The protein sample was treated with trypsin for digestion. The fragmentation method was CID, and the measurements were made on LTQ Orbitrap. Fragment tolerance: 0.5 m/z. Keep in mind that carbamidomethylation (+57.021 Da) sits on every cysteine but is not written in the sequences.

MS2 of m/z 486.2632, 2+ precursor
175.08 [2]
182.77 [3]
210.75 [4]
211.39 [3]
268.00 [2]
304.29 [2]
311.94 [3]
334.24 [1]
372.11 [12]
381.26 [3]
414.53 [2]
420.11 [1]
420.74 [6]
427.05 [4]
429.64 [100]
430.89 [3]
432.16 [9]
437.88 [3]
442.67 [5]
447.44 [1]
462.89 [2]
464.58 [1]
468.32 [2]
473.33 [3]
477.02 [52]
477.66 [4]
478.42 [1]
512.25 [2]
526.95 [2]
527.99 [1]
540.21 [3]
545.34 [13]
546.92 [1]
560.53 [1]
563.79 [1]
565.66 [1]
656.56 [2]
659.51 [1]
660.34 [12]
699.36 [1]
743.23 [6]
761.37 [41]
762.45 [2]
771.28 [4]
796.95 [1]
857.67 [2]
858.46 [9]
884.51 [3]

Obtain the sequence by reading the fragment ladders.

With a charge of 2+, the precursor at m/z 486.2632 amounts to 970.512 Da as a neutral molecule.

y ions: C-terminus first, starting mass water plus a proton (19.018):
y2 304.29: +285.27 = possibly E + R, or V + W (order not shown)
y3 432.16: +127.87 = K/Q
y4 545.34: +113.18 = L/I
y5 660.34: +115.00 = D
y6 761.37: +101.03 = T
y7 858.46: +97.09 = P
Mass difference, last y ion to MH+: 113.06 = L/I

b fragments, read from the N-terminus, starting with one proton (1.007):
b(n) 427.05: +426.04 = residues left unassigned
b(n) 540.21: +113.16 = L/I
The whole peptide (MH+ - H2O) lies 413.30 above the last b ion, matching residues left unassigned

Sequence with mass gaps: LPTDL(K/Q)[285.27]. L = Leu or Ile.

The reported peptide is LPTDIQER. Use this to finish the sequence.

285.27 = ER (calculated 285.144)
Calculated mass 970.508 Da; observed 970.512 Da.

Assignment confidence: confident
Marked peaks: y2 (304.29) | y3 (432.16) | y4 (545.34) | y5 (660.34) | y6 (761.37) | y6^2 (381.26) | y7 (858.46) | y7^2 (429.64) | b4 (427.05) | b5 (540.21) | y6-H2O (743.23) | y6-H2O^2 (372.11) | prec-H2O^2 (477.02) | y6 iso1 (762.45)